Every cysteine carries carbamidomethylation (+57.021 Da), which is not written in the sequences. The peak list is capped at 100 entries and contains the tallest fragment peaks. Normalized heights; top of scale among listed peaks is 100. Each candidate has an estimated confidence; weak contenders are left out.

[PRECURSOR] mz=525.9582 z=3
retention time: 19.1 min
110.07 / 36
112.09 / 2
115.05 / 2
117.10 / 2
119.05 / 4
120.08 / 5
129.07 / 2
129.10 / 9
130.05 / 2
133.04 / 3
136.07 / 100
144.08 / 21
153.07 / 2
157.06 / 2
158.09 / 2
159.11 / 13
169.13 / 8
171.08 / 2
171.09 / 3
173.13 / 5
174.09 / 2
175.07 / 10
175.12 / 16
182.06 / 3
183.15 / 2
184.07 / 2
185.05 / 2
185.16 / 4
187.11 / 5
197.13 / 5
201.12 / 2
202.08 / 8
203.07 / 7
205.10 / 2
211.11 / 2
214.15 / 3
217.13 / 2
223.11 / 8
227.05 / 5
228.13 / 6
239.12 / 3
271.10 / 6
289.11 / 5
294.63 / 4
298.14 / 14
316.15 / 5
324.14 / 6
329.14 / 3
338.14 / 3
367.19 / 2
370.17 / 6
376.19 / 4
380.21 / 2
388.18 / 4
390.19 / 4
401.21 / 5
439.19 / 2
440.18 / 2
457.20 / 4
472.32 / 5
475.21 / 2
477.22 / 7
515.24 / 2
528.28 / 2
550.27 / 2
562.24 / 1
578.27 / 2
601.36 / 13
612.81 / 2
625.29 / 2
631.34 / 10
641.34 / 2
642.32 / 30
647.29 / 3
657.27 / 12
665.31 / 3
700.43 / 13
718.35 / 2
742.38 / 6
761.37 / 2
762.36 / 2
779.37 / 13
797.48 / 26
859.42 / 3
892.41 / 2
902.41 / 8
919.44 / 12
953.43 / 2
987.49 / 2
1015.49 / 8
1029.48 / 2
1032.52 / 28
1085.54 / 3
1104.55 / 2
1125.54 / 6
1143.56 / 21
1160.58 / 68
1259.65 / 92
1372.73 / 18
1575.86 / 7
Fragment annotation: {"175.12": "y1+", "472.32": "y4+", "601.36": "y5+", "700.43": "y6+", "797.48": "y7+", "642.32": "b6+", "779.37": "b7+", "390.19": "b7++", "158.09": "y1-NH3+", "625.29": "b6-NH3+", "761.37": "b7-H2O+", "1575.86": "precursor+", "110.07": "H immonium", "112.09": "R-NH3 immonium"}
Suggested sequence: RLEAGDHPVELLAR (highly likely)
Explained intensity: 20%
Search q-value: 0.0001
From protein: SPARC (Sparc, P07214)
Location: 204-217
Protein's organism: Mus musculus
Observed mass: 1574.853 Da

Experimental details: Biological source: Mus musculus. Experimental condition: extract: FFPE tissue, SDS lysis, FASP trypsin digestion. Cleavage enzyme: trypsin. MS used: Orbitrap Exploris 480.